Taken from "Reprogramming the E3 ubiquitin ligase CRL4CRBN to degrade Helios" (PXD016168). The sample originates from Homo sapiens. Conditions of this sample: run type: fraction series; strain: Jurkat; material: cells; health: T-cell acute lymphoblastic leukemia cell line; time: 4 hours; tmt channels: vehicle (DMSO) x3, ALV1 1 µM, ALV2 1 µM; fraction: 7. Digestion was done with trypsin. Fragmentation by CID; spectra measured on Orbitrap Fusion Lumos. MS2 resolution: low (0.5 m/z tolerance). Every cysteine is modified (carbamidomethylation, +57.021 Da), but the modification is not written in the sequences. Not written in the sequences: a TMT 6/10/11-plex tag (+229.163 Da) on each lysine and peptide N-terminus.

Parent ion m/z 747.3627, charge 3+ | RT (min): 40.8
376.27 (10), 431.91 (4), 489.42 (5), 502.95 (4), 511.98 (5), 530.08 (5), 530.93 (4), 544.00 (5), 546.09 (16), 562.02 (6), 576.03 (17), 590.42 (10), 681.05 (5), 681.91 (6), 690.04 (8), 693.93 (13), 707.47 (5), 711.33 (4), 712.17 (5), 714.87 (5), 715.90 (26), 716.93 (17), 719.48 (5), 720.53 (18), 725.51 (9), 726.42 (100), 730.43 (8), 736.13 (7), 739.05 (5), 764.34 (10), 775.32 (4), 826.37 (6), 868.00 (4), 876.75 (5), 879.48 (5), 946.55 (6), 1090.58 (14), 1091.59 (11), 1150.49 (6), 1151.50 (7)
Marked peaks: y1 +K (376.27), y2 +L (489.42), y3 +T (590.42), y4 +E (719.48), y5 +C (879.48), y7 +PN (1090.58), y7++ (546.09), y9++ +CQ (690.04), b4 (775.32), b5++ +S (431.91), b7 +CQ (1150.49), b7++ (576.03), y7 iso1 (1091.59)
Match: FM[+15.9949]NHSCQPNCETLK [99%]
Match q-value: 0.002
Source protein: Histone-lysine N-methyltransferase NSD2 (NSD2, O96028)
Taxon: Homo sapiens
Order taken from the database: F1-H4, C6-Q7, P8-N9